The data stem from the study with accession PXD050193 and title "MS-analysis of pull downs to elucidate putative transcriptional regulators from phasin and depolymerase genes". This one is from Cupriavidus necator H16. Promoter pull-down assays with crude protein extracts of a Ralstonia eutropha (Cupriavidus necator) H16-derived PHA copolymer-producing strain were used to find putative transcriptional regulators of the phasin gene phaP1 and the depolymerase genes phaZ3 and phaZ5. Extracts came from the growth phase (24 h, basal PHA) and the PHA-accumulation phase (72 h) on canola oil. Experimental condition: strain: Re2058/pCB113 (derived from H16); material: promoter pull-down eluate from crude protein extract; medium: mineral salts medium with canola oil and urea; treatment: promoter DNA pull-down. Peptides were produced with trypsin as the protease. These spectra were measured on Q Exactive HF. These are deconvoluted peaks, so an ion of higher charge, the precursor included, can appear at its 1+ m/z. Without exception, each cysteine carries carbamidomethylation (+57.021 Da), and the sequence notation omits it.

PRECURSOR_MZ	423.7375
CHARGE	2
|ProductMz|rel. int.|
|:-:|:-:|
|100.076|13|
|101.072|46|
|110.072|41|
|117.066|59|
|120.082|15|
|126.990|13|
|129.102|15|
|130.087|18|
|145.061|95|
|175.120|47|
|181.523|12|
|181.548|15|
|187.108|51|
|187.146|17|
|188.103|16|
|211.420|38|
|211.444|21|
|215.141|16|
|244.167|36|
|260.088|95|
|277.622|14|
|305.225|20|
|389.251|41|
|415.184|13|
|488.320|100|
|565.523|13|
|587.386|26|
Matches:
  SGDVVTIR (99%)
Elemental formula: C35H63N11O13 | Theoretical neutral mass: 845.4607 Da | Precursor mass error: -0.3 ppm | Backbone bonds with an ion: 5 of 7 | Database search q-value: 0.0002 | Protein match: Small ribosomal subunit protein uS4 (rpsD, Q0K644) | Residues: 140-147 | Taxon: Cupriavidus necator | Observed mass: 845.460 Da | Residues the ladder does not order: S1-G2, T6-I7
Matched peaks: 488.32 -> y4 | 145.06 -> b2 | 260.09 -> b3 | 117.07 -> a2 | 175.12 -> y1 | 389.25 -> y3 | 587.39 -> y5 | 187.15 -> int(TI-CO) | 215.14 -> int(TI)